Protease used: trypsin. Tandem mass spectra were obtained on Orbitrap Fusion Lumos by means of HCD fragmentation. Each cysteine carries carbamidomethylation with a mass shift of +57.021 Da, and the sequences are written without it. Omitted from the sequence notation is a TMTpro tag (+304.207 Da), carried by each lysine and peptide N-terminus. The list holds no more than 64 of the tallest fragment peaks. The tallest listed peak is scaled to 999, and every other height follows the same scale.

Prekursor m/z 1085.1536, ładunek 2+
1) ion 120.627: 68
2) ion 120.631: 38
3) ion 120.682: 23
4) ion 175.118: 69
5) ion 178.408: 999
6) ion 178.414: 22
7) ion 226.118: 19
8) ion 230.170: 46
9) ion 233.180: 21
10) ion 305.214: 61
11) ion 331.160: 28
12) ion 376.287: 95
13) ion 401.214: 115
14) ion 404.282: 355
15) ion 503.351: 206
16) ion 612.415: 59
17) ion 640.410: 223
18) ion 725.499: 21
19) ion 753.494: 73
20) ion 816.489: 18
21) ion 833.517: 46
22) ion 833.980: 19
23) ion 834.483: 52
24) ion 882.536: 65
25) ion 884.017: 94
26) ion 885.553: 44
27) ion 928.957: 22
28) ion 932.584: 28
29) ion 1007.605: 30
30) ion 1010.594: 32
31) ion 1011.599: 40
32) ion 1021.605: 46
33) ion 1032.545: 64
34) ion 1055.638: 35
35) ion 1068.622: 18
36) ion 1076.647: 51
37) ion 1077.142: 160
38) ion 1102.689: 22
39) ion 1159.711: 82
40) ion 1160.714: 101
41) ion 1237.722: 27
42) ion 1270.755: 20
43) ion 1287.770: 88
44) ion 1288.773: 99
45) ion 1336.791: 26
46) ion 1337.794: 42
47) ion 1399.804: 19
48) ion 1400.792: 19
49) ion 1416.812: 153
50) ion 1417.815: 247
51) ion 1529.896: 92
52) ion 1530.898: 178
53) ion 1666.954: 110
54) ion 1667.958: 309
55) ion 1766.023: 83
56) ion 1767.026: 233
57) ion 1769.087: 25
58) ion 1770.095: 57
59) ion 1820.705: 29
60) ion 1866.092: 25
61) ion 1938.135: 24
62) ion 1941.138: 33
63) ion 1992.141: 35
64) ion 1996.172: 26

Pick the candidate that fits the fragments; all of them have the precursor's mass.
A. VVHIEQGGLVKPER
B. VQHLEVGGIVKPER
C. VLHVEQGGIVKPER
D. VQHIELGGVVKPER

VVHIEQGGLVKPER, listed as A.

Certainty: 99%
Peak assignments: {"175.118": "y1", "401.214": "y3", "833.517": "y4", "932.584": "y5", "1102.689": "y7", "1159.711": "y8", "1287.770": "y9", "1416.812": "y10", "1529.896": "y11", "1666.954": "y12", "833.980": "y12²⁺", "1766.023": "y13", "404.282": "b1", "503.351": "b2", "640.410": "b3", "753.494": "b4", "882.536": "b5", "1010.594": "b6", "1237.722": "b9", "1336.791": "b10", "1769.087": "b11", "816.489": "y4-NH3", "376.287": "a1", "612.415": "a3", "725.499": "a4", "1076.647": "parent-NH3²⁺", "305.214": "tag ion", "1011.599": "b6+i", "1160.714": "y8+i", "1288.773": "y9+i", "1417.815": "y10+i"}